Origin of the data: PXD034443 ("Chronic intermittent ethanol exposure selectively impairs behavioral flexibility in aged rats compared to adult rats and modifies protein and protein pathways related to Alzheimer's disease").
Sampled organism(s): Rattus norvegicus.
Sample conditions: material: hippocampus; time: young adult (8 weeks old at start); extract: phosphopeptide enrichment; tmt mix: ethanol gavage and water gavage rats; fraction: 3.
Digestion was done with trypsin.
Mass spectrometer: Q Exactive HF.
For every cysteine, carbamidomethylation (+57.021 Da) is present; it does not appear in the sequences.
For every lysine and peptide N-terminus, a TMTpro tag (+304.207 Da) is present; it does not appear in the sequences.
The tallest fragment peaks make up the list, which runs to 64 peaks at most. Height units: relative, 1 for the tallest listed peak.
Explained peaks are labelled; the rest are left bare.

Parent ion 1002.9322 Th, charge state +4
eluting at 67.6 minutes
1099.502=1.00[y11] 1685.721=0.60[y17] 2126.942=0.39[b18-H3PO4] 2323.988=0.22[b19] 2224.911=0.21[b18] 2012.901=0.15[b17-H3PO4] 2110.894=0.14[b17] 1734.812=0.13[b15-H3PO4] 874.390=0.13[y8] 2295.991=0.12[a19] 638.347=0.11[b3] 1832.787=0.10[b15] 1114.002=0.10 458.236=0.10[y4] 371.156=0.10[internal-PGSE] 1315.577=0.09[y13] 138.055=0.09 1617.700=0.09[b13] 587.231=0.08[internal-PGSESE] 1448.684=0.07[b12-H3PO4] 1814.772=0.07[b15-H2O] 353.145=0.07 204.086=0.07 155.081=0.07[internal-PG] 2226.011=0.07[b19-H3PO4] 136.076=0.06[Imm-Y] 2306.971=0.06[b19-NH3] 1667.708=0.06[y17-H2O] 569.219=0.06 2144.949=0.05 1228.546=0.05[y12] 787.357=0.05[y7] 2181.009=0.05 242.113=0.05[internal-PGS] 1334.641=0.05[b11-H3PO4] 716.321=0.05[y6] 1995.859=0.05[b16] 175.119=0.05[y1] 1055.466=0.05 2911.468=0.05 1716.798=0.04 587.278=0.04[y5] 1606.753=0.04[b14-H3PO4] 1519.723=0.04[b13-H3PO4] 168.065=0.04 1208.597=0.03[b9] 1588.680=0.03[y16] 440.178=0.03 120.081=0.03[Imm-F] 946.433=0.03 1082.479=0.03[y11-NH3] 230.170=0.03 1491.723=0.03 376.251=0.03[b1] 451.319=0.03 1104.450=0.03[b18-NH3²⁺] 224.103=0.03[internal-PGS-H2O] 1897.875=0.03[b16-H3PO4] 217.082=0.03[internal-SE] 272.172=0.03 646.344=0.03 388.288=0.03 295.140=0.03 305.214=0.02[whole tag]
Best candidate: AFDGGEGNRGS[Phospho]NASQYDNVPGSESEPGASAEEGPER, 98%
Mods: phosphorylation on S11
Chemical formula: C154[13C]7H244N47[15N]2O69P
Monoisotopic mass: 4007.7004 Da
Matched intensity: 84%
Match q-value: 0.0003
Precursor neutral mass: 4007.700 Da
Residues whose order the peaks leave open: F2-D3, G4-R9, G10-A13, S14-Q15, G21-E23, P26-A28, G33-E35